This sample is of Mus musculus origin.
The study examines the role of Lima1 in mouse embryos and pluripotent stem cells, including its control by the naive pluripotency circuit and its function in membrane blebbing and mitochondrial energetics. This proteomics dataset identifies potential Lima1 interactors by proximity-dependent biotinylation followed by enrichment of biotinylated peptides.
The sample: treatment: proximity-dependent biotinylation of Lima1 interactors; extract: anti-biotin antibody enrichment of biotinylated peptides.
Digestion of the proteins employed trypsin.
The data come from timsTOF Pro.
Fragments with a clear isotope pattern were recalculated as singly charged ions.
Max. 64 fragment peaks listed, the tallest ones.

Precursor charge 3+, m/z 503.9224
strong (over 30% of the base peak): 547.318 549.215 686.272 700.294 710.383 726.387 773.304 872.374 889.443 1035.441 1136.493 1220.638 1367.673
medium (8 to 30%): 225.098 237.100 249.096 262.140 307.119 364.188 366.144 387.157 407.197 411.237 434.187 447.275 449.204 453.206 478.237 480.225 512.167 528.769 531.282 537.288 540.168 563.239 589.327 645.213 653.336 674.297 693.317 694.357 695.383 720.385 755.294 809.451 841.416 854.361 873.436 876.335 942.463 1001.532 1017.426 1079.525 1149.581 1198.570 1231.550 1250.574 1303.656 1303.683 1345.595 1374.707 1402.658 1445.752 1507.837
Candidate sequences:
* AAM[+15.9949]FAIYHGSQGLK (very high, 99%)
Mods: oxidation on M3
Formula: C68H104N18O19S
Error: +0.5 ppm
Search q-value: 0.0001
Precursor neutral mass: 1508.745 Da
Peptide ends: one end was not made by the enzyme
Stretches of unproven order: A5-I6, G9-K14
Peaks accounted for:
y10^2	537.288
y6	589.327
y7	726.387
y8	889.443
y11	1220.638
y12-CH4SO	1303.683
y12	1367.673
y13-CH4SO	1374.707